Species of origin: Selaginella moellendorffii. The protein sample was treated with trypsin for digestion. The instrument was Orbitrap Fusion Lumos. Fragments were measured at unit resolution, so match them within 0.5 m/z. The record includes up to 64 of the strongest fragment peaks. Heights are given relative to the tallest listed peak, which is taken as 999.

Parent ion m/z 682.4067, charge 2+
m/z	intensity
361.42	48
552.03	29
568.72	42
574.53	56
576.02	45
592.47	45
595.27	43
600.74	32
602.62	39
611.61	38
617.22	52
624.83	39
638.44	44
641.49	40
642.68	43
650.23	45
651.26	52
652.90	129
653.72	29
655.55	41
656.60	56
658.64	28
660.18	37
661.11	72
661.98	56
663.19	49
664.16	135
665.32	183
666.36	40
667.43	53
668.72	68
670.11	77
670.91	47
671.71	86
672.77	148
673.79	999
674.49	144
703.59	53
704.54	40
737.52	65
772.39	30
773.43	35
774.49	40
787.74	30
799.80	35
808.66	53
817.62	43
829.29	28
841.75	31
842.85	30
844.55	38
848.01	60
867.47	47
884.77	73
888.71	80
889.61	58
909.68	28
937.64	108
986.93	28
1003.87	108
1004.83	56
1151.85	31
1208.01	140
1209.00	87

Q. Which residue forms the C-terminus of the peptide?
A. Arginine [R].

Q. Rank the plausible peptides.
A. RPLLPPSIEVSR [98%]

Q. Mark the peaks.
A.
673.79 precursor-H2O++
1208.01 y11+
1003.87 b9+
1209.00 y11+ 13C
884.77 y8+
1004.83 b9+ 13C
656.60 b6-H2O+
361.42 y3+
787.74 y7+

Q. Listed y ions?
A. y3, y7, y8 and y11.

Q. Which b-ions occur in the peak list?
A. b9.